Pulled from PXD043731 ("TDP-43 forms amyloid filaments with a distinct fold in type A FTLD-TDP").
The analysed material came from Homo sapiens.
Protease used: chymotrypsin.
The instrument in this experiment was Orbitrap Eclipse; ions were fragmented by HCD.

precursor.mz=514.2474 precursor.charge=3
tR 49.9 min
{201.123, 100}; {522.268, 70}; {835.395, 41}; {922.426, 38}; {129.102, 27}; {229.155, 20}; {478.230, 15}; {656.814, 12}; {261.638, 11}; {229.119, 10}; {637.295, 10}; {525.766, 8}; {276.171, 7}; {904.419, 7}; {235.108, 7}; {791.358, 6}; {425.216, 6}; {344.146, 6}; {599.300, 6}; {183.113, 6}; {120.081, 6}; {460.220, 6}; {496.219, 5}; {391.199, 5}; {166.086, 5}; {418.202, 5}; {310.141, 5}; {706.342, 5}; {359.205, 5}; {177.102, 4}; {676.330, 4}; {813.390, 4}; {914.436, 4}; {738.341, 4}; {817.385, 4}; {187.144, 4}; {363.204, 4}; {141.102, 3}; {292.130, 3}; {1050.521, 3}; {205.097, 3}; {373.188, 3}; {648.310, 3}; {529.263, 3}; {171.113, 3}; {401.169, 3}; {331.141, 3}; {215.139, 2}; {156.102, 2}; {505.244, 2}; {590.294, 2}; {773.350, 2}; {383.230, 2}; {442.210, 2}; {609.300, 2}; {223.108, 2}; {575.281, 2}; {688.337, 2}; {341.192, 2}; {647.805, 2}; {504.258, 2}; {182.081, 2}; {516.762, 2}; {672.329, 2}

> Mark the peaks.
120.081 immonium F | 182.081 y1 | 201.123 a2 | 229.119 b2 | 261.638 y4++ | 276.171 int FK | 341.192 int PSR | 344.146 b3 | 363.204 int FKS | 391.199 int DFK | 401.169 int SPTD | 418.202 y7++ | 425.216 y3 | 478.230 int DFKS | 504.258 y4-H2O | 505.244 y4-NH3 | 516.762 y9-H2O++ | 522.268 y4 | 525.766 y9++ | 590.294 y10-H2O++ | 599.300 y10++ | 637.295 y5 | 647.805 y11-H2O++ | 656.814 y11++ | 688.337 b6-H2O | 706.342 b6 | 738.341 y6 | 817.385 y7-H2O | 835.395 y7 | 904.419 y8-H2O | 922.426 y8 | 1050.521 y9

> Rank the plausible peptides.
DLDFKSPTDPSRY
Estimated confidence: almost certain